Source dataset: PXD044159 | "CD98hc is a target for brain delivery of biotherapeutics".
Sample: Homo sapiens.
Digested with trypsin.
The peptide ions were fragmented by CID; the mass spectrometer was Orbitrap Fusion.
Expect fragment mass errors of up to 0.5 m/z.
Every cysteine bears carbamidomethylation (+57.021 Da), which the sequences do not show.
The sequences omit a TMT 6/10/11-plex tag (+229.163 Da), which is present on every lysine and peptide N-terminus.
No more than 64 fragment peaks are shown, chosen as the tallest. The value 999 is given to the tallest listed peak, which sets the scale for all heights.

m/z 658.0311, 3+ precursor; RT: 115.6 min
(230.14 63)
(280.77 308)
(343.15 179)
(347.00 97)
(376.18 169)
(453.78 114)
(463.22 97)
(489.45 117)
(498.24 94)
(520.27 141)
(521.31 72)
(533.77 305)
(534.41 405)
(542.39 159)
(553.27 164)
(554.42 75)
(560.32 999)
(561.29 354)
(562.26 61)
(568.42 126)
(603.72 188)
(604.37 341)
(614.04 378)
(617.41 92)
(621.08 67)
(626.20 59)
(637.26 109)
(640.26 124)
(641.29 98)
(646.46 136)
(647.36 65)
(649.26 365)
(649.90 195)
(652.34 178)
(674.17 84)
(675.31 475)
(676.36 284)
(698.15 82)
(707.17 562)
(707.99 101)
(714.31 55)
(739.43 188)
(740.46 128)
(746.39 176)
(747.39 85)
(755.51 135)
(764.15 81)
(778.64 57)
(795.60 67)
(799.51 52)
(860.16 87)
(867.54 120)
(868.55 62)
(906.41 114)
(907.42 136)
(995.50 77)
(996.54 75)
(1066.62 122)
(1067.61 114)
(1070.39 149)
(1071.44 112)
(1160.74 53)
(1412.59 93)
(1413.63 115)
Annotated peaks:
376.18 → y1 +K
463.22 → y2 +S
560.32 → y3 +P
280.77 → y3++
675.31 → y4 +D
746.39 → y5 +A
906.41 → y6 +C
453.78 → y6++
617.41 → y9++ +QQA
343.15 → b1 +L
739.43 → b4 +PLW
867.54 → b5 +Q
995.50 → b6 +Q
498.24 → b6++
1066.62 → b7 +A
533.77 → b7++
614.04 → b8++ +C
649.26 → b9++ +A
1412.59 → b10 +D
707.17 → b10++
755.51 → b11++ +P
640.26 → b9-H2O++
489.45 → y7++ or b6-H2O++
553.27 → b3 or y8++
652.34 → parent-H2O+++
561.29 → y3 M+1
747.39 → y5 M+1
868.55 → b5 M+1
Candidates, best first:
1. LPLWQQACADPSK | 99%
Modifications: only the fixed ones | Calculated monoisotopic mass: 1971.0654 Da | Mass error: +3.1 ppm | Share of listed intensity explained: 59% | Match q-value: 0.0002 | Species: Homo sapiens | Precursor neutral mass: 1971.071 Da | Order not shown by the fragments: P2-W4